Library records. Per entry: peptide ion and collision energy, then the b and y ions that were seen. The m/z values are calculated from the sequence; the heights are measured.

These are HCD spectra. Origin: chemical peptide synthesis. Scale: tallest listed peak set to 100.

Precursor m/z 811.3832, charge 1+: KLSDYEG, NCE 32
205.082	9	y2
242.186	32	b2
329.218	29	b3
368.145	25	y3
444.245	100	b4
607.309	38	b5
736.351	52	b6

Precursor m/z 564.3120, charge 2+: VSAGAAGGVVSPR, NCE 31
175.119	21	y1
187.108	18	b2
258.145	6	b3
272.172	14	y2
315.166	6	b4
359.204	34	y3
386.203	11	b5
458.272	25	y4
471.262	5	y11^2+
514.778	2	y12^2+
557.341	9	y5
571.283	4	b8
614.362	25	y6
671.383	100	y7
742.421	86	y8
813.458	24	y9
870.479	47	y10
941.516	29	y11
1028.548	13	y12

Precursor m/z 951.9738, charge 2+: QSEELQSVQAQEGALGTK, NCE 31
147.113	15	y1
216.098	21	b2
248.160	9	y2
305.182	44	y3
345.140	20	b3
418.266	37	y4
474.183	35	b4
489.303	17	y5
546.325	50	y6
587.267	22	b5
675.367	40	y7
715.326	13	b6
802.358	10	b7
803.426	28	y8
874.463	68	y9
1002.521	78	y10
1100.522	4	b10
1101.590	42	y11
1188.622	100	y12
1316.680	50	y13
1429.765	26	y14
1558.807	8	y15

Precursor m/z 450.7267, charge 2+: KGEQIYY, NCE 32
182.081	100	y1
186.124	4	b2
222.116	1	b4^2+
315.166	7	b3
345.145	24	y2
443.225	39	b4
556.309	84	b5
719.372	18	b6

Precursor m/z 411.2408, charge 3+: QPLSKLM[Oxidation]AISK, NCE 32
147.113	87	y1
226.119	11	b2
234.145	100	y2
339.203	3	b3
339.696	3	y6^2+
347.229	38	y3
403.744	35	y7^2+
418.266	37	y4
426.235	2	b4
443.247	3	b8^2+
447.260	81	y8^2+
503.802	32	y9^2+
543.305	6	b10^2+
565.301	35	y5
678.385	52	y6
806.480	7	y7
893.512	11	y8

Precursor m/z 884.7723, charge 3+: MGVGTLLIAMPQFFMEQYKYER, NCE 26
175.119	9	y1
189.069	11	b2
288.138	5	b3
304.162	2	y2
345.159	3	b4
446.207	4	b5
467.225	5	y3
559.291	5	b6
595.320	3	y4
647.300	2	y9^2+
672.375	6	b7
720.834	3	y10^2+
758.383	4	y5
784.864	2	y11^2+
785.459	4	b8
833.390	100	y12^2+
886.442	5	y6
898.910	42	y13^2+
934.429	52	y14^2+
987.537	2	b10
990.971	58	y15^2+
1015.484	6	y7
1047.513	44	y16^2+
1093.546	2	b19^2+
1104.055	18	y17^2+
1146.525	11	y8
1154.579	8	y18^2+
1183.090	16	y19^2+
1261.135	3	y21^2+
1293.593	10	y9
1440.662	9	y10
1568.720	1	y11
1665.773	26	y12
1796.813	3	y13
1867.851	4	y14